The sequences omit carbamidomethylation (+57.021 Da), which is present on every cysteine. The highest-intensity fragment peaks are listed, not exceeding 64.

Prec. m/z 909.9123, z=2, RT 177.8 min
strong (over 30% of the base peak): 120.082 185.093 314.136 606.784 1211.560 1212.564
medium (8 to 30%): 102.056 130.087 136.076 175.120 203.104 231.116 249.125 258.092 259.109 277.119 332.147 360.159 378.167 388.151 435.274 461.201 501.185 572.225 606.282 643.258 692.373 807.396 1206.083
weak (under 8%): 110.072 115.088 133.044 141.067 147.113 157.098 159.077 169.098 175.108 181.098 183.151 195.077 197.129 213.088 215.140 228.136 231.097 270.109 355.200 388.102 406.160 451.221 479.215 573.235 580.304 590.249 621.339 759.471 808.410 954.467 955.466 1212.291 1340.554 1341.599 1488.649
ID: TTEFEPCFDAADFIR
Estimated probability: 99%
Runners-up: none found
Formula: C81H115N19O27S; Order not shown by the fragments: P6-C7, A11-D12, F13-I14
Assigned peaks: 102.056 -> imm. E | 120.082 -> imm. F | 133.044 -> imm. C(cam) | 175.108 -> a2 | 175.120 -> y1 | 185.093 -> b2-H2O | 203.104 -> b2 | 213.088 -> int. TE-H2O | 231.097 -> int. TE | 249.125 -> int. EF-CO | 258.092 -> int. PC | 259.109 -> int. EF-H2O | 277.119 -> int. EF | 314.136 -> b3-H2O | 332.147 -> b3 | 360.159 -> int. TEF-H2O | 378.167 -> int. TEF | 388.151 -> int. EFE-H2O | 406.160 -> int. EFE | 435.274 -> y3 | 451.221 -> a4 | 461.201 -> b4-H2O | 479.215 -> b4 | 590.249 -> b5-H2O | 606.282 -> y10++ | 621.339 -> y5 | 692.373 -> y6 | 807.396 -> y7 | 954.467 -> y8 | 955.466 -> y8 M+1 | 1211.560 -> y10

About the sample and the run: Species sampled: Homo sapiens. Fragmentation = HCD.